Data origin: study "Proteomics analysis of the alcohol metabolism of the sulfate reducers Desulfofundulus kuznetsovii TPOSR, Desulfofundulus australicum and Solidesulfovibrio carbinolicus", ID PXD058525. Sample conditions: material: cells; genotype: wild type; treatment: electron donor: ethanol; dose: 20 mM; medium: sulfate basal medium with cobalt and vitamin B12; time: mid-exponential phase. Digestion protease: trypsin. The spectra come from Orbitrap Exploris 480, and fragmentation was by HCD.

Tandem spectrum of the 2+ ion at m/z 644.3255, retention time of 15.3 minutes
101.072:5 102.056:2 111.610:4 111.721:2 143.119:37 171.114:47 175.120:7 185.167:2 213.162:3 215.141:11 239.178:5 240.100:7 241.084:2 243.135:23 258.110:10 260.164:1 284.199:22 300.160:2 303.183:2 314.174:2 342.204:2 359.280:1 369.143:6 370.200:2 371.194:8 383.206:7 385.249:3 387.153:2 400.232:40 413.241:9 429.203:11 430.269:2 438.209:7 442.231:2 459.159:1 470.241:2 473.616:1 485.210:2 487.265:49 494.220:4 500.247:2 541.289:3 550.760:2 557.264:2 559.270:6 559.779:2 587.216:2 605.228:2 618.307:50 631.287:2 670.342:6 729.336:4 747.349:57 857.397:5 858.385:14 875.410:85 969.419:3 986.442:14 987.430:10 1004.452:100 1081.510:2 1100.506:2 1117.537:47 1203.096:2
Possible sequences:
#1 AVIEQEMSPQR - 0.99
Elemental formula: C53H90N16O19S
Monoisotopic mass: 1286.6289 Da
Mass error: +5.9 ppm
From protein: Tryptophan synthase beta chain (trpB, A0A4P6HJQ9)
Protein positions: 51-61
Observed mass: 1286.636 Da
Peak identities:
y1 175.12
y2 303.18
y3 400.23
y4 487.27
y5 618.31
y6 747.35
y7 875.41
y7^2 438.21
y8 1004.45
y9 1117.54
y9^2 559.27
b2 171.11
b3 284.20
b4 413.24
b6 670.34
y3-17 383.21
y4-17 470.24
y6-18 729.34
y7-18 857.40
y7-17 858.39
y7-18^2 429.20
y8-18 986.44
y8-17 987.43
y8-17^2 494.22
y9-17 1100.51
y9-17^2 550.76
a2 143.12
a4 385.25
internal VI-28 185.17
internal VI 213.16
internal IE-28 215.14
internal EQ-18 240.10
internal IE 243.14
internal EQ 258.11
internal VIE 342.20
internal EQE-18 369.14
internal IEQ 371.19
internal EQE 387.15
immonium Q 101.07
immonium E 102.06